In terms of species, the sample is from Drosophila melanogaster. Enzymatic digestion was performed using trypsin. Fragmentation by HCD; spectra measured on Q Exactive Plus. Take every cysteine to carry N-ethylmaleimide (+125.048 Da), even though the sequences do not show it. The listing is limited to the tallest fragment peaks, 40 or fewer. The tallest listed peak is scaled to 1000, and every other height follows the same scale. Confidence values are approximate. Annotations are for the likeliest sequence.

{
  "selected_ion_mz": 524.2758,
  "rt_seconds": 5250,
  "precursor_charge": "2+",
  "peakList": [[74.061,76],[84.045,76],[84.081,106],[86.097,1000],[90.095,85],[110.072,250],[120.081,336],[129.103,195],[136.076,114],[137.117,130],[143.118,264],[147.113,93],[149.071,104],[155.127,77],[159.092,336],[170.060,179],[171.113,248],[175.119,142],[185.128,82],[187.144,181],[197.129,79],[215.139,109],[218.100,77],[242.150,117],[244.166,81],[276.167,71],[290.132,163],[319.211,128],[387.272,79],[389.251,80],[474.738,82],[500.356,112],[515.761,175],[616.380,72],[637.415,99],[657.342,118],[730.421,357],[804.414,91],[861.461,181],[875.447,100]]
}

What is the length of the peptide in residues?
It has 8 residues.

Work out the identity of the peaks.
175.119 -> y1; 276.167 -> y2; 389.251 -> y3; 616.380 -> y5; 730.421 -> y6; 861.461 -> y7; 290.132 -> a2; 515.761 -> prec-17(2+); 74.061 -> imm(T); 86.097 -> imm(L/I); 159.092 -> imm(W)

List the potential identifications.
WMNNLLTR
Probability correct: 99%

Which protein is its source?
LD44506p (Tbc1d22, Q95RC5), residues 448 to 455.

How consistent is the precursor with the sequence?
The expected m/z is 524.2738, making the error +3.7 ppm.

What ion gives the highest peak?
Peak at m/z 86.097, assigned imm(L/I): the immonium ion of leucine or isoleucine.